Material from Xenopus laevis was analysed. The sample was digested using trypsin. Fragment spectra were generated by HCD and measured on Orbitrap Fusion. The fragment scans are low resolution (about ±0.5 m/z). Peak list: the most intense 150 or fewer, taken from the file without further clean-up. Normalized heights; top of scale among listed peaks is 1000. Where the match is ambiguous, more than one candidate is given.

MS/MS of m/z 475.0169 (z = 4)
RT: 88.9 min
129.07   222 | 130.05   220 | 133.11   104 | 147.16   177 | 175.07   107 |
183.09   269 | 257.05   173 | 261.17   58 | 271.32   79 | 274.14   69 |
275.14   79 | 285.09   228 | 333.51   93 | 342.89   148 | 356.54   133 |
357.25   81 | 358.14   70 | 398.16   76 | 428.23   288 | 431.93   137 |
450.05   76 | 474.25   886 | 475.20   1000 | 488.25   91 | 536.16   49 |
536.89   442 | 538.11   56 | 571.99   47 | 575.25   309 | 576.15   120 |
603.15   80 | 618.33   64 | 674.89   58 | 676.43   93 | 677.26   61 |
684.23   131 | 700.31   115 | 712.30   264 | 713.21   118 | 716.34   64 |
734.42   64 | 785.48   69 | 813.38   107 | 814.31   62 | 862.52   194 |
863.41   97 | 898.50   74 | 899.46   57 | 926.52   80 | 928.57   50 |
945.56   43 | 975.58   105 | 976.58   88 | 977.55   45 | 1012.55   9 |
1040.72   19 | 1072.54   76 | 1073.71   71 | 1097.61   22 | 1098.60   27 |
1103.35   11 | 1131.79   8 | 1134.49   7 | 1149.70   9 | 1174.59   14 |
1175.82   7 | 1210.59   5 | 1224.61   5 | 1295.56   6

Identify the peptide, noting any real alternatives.
(ac)-TFHFHIPLAFRDLLK
Estimated confidence: 99%
Other contenders: none

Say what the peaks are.
* 129.07 = y1-18
* 147.16 = y1
* 356.54 = b5^2
* 428.23 = b3
* 431.93 = y7^2
* 488.25 = y4 or y8^2
* 536.89 = y9^2
* 575.25 = b4
* 576.15 = b4 isotope
* 618.33 = b10-18^2
* 712.30 = b5
* 713.21 = b5 isotope
* 862.52 = y7
* 863.41 = y7 isotope
* 975.58 = y8
* 1072.54 = y9

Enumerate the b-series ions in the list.
b3, b4 and b5.

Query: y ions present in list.
y1, y7, y8 and y9.

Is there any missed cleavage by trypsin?
Missed after R11; count 1.

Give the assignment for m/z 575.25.
At m/z 575.25: b4, corresponding to the first 4 residues (TFHF), charge 1+.